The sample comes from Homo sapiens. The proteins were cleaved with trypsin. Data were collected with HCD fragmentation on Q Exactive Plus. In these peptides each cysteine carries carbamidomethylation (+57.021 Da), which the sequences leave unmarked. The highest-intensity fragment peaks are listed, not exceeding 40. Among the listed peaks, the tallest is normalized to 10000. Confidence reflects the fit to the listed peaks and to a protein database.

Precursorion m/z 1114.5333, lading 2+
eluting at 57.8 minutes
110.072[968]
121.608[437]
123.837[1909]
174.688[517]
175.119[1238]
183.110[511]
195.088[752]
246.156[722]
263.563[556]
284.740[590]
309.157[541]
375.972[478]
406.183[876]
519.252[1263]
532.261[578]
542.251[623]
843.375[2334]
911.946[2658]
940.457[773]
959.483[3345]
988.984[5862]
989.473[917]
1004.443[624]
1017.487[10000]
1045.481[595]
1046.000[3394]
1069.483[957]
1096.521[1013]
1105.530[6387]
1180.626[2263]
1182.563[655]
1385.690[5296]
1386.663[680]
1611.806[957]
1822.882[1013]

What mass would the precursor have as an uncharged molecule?
2227.052 Da, the result of (m/z minus 1.00728) times 2.

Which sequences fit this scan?
HGGPGPGGPEPELSPITEGSEAR 99%

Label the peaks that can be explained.
110.07 imm(H), 175.12 y1, 195.09 b2, 246.16 y2, 309.16 internal-GPGP, 406.18 b5, 519.25 y5, 542.25 b7-H2O, 843.38 b10, 911.95 y18++, 940.46 y19++, 959.48 y9, 988.98 y20++, 1017.49 y21++, 1046.00 y22++, 1069.48 b12, 1105.53 precursor-H2O++, 1182.56 b13, 1385.69 y13, 1611.81 y15, 1822.88 y18